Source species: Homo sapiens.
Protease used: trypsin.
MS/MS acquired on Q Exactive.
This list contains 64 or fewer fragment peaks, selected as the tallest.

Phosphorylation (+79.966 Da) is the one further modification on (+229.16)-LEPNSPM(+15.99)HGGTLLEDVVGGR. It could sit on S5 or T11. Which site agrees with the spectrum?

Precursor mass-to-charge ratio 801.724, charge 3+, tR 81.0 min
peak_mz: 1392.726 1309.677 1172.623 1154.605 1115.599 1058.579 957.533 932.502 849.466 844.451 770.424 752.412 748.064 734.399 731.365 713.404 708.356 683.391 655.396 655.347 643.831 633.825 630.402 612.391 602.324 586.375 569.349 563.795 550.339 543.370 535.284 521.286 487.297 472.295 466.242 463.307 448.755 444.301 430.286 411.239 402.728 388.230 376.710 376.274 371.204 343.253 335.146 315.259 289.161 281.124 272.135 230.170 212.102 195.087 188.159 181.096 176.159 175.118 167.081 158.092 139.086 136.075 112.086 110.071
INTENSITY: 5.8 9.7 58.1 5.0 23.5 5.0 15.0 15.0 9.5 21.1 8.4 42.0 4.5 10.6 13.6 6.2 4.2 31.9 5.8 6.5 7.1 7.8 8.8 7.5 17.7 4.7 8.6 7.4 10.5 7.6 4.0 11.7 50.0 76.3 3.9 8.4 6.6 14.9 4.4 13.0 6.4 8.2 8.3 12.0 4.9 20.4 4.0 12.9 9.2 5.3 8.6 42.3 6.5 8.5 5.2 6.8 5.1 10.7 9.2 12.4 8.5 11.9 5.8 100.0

Ion evidence (y(11) at 1115.599, y(12) at 1172.623 and y(13) at 1309.677) fits S5, not T11. So it is S5: (+229.16)-LEPNS(+79.97)PM(+15.99)HGGTLLEDVVGGR.

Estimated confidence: 99%
Fragment matches:
110.071	imm H
472.295	b(2)
1172.623	y(12)
487.297	y(5)
230.170	intact tag
752.412	b(5)-H3PO4
683.391	b(4)
1115.599	y(11)
844.451	y(8)
343.253	b(1)
602.324	y(6)
957.533	y(9)
444.301	a(2)
731.365	y(7)
315.259	a(1)
158.092	y(1)-NH3
521.286	y(10)-NH3 2+
175.118	y(1)
1309.677	y(13)
849.466	b(6)-H3PO4
289.161	y(3)
569.349	b(3)
272.135	y(3)-NH3
195.087	HG internal
388.230	y(4)
212.102	PN internal
655.347	y(13) 2+
1392.726	y(14)-CH4SO
112.086	imm R-NH3
655.396	a(4)
1154.605	y(12)-H2O
1058.579	y(10)
371.204	y(4)-NH3